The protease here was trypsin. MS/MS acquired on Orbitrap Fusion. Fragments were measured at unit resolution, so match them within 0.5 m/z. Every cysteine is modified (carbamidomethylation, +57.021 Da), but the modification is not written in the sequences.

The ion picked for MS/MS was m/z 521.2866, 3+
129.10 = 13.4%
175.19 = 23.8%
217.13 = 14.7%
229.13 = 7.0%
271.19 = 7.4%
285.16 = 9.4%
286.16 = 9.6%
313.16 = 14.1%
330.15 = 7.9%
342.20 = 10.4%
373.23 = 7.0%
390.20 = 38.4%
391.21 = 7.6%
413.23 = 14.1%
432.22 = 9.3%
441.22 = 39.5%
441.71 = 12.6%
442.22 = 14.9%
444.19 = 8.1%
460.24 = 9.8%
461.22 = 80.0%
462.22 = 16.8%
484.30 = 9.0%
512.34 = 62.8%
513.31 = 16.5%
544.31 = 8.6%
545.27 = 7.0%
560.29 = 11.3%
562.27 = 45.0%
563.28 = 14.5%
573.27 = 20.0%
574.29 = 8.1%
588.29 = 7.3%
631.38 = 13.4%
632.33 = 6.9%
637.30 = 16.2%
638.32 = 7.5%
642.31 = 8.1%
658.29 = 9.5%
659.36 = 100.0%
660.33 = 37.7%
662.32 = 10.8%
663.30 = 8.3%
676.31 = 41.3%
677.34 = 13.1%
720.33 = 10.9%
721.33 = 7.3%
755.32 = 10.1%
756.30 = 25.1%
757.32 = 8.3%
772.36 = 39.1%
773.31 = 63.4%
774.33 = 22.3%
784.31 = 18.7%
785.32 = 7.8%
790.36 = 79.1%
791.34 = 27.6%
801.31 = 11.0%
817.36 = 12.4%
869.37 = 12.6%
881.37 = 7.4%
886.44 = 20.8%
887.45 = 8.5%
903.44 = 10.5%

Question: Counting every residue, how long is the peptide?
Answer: 15 amino acid residues.

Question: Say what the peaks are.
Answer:
| m/z | ion |
|---|---|
| 175.19 | y1 |
| 271.19 | b3 |
| 285.16 | y2-H2O |
| 286.16 | y2-NH3 |
| 330.15 | b7^2+ |
| 342.20 | b4 |
| 373.23 | y3-NH3 |
| 390.20 | y3 |
| 391.21 | y3 isotope |
| 413.23 | a5 |
| 441.22 | b5 |
| 444.19 | y4-NH3 or b9^2+ |
| 461.22 | y4 |
| 462.22 | y4 isotope |
| 484.30 | a6 |
| 512.34 | b6 |
| 513.31 | b6 isotope |
| 544.31 | y5-H2O |
| 562.27 | y5 |
| 563.28 | y5 isotope |
| 658.29 | y6-H2O |
| 659.36 | b7 |
| 660.33 | b7 isotope |
| 676.31 | y6 |
| 677.34 | y6 isotope |
| 772.36 | b8 |
| 790.36 | y7 |
| 791.34 | y7 isotope |
| 886.44 | b9 or y8-NH3 |
| 903.44 | y8 |

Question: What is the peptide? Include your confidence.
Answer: KAAAVAFINNTASQR
How sure: 0.99